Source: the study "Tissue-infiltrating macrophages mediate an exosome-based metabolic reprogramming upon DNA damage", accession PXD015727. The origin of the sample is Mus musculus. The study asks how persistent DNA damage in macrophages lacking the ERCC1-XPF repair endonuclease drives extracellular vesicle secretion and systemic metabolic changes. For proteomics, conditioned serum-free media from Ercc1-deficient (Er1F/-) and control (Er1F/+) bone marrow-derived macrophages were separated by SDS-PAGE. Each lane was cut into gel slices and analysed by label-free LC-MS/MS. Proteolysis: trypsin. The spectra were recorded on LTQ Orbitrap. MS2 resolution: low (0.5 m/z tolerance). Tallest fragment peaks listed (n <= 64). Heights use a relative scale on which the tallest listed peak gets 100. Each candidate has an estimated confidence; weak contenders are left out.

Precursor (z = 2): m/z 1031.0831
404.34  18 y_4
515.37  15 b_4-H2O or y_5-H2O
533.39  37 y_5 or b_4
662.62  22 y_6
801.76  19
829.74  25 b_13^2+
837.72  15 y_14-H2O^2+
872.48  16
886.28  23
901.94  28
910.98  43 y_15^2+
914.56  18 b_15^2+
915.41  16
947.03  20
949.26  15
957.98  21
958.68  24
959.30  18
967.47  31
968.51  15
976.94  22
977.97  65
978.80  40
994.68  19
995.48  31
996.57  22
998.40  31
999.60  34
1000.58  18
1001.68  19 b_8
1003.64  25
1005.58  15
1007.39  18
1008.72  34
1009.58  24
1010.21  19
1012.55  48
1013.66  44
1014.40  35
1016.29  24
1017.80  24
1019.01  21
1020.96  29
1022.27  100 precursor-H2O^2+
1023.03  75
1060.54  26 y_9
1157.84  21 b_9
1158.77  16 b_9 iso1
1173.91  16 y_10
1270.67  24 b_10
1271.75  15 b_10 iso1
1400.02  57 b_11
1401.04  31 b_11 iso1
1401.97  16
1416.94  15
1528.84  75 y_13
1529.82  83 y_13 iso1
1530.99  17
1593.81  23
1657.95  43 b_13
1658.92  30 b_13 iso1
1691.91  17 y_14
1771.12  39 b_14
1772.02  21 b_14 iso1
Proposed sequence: [+57.0215]-LAKYNQILRIEEELGSK, 70%
Observed mass: 2060.152 Da